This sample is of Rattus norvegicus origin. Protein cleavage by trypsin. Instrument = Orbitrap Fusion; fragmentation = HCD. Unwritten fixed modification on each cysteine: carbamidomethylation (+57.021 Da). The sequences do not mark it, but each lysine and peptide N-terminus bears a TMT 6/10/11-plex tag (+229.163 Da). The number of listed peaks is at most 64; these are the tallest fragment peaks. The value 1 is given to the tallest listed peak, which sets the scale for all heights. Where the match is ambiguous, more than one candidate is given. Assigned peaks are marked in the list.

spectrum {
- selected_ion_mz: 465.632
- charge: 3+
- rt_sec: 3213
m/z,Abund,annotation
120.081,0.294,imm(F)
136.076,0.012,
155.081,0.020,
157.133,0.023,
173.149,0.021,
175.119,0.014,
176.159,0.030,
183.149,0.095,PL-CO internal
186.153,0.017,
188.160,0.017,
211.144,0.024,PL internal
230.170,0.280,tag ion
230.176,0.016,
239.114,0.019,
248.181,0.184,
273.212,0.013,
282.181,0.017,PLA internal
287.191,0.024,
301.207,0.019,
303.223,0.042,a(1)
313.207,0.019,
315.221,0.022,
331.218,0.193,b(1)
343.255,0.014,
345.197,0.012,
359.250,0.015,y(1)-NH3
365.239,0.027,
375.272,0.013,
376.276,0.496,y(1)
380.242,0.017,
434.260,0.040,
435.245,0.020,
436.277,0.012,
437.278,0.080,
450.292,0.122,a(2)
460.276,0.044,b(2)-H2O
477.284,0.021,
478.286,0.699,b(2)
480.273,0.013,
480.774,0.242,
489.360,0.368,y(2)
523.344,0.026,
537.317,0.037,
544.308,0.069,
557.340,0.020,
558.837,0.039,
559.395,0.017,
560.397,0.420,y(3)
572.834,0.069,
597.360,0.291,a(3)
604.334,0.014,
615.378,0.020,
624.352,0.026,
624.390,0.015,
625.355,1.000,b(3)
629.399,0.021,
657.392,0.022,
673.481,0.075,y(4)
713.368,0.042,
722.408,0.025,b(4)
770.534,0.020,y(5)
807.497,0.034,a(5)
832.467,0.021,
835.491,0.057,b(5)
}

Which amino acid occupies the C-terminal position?
Lysine, symbol K.

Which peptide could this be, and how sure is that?
TFFPLALK
Certainty: confident, 99%

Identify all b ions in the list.
b1, b2, b3, b4 and b5.

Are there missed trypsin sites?
None were missed.

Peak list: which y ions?
y1, y2, y3, y4 and y5.

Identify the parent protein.
Zinc finger C2HC domain-containing protein 1A (Zc2hc1a, A0A8I6AU51), residues 87 to 94.